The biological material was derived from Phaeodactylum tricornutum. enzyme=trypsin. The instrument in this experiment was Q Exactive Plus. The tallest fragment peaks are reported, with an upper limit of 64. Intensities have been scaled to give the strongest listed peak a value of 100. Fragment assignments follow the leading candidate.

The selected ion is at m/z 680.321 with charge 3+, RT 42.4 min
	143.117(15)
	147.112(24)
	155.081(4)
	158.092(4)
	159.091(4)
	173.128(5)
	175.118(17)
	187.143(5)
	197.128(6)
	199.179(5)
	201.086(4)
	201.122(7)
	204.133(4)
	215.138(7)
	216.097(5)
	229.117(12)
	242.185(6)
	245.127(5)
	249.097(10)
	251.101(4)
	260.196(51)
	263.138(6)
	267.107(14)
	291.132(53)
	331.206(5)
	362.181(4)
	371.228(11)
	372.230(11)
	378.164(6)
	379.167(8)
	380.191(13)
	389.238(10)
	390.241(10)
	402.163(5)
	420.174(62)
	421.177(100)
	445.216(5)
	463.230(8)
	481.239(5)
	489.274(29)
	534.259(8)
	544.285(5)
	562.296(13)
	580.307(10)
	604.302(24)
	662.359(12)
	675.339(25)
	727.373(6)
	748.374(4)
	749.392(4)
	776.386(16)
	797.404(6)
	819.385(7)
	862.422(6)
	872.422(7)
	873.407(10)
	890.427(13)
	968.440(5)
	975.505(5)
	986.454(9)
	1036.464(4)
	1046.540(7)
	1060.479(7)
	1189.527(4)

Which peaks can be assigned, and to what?
175.12  y(1)
331.21  y(3)
489.27  y(5)
604.30  y(6)
675.34  y(7)
776.39  y(8)
890.43  y(9)
267.11  b(2)
380.19  b(3)
481.24  b(4)
580.31  b(5)
727.37  b(6)
986.45  b(9)
158.09  y(1)-NH3
872.42  y(9)-H2O
873.41  y(9)-NH3
1036.46  y(10)-NH3
249.10  b(2)-H2O
362.18  b(3)-H2O
463.23  b(4)-H2O
562.30  b(5)-H2O
968.44  b(9)-H2O
216.10  int. GTG
402.16  int. NTAD

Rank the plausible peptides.
1) EHLTVFGSDYNTADGTGVR (very high)

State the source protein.
UDP-glucose 4-epimerase (PTTT1_LOCUS38702, A0A8J9SSP5), residues 136 to 154.